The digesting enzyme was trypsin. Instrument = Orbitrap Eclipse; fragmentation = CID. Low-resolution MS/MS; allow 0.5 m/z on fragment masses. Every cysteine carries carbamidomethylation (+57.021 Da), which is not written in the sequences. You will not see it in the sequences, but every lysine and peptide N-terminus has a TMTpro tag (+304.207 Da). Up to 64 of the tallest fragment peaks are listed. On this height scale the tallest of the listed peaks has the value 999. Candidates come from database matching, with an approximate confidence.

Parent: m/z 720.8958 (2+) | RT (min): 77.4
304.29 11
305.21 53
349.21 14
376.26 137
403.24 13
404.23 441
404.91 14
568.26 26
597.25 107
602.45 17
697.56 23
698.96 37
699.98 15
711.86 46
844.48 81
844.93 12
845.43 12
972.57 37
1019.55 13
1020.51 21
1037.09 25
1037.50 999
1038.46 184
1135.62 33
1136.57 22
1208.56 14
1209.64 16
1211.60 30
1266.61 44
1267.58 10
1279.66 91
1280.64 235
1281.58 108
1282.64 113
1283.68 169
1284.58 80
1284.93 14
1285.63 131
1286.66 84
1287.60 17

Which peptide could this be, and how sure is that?
VPTLEQYMR
Confidence: 0.99

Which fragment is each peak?
376.26 (a1), 404.23 (b1), 597.25 (y4), 697.56 (b4-H2O), 711.86 (precursor-H2O 2+), 844.48 (b5), 972.57 (b6), 1020.51 (y8-NH3), 1037.50 (y8), 1038.46 (y8 13C), 1135.62 (b7), 1136.57 (b7 13C), 1266.61 (b8), 1267.58 (b8 13C)